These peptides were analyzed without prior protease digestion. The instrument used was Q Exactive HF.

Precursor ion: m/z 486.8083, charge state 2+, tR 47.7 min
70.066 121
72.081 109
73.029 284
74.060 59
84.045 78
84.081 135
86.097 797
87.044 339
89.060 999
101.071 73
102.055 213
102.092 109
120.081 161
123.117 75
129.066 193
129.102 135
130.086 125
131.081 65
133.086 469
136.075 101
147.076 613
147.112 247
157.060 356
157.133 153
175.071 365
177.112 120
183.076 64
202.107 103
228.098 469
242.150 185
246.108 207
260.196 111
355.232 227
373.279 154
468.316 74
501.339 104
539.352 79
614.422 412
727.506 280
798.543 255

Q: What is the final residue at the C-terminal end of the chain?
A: The residue is lysine (K).

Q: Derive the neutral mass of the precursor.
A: Subtract 1.00728 from the m/z and multiply the result by 2: 971.602 Da.

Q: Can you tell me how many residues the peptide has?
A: Its length is 9 residues.

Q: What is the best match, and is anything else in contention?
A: TGSIQILIK - 98%

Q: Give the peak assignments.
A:
* 74.060 = a(1)
* 84.045 = immonium Q-NH3
* 84.081 = immonium K-NH3
* 86.097 = immonium L/I
* 101.071 = immonium Q
* 129.102 = y(1)-H2O
* 130.086 = y(1)-NH3
* 131.081 = a(2)
* 147.112 = y(1)
* 228.098 = b(3)-H2O
* 246.108 = b(3)
* 260.196 = y(2)
* 355.232 = int. IQI
* 373.279 = y(3)
* 468.316 = int. IQIL
* 614.422 = y(5)
* 727.506 = y(6)

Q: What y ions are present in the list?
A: y1, y2, y3, y5 and y6.

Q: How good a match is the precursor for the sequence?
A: Expected m/z 486.8080; deviation +0.5 ppm.

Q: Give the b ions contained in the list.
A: b3.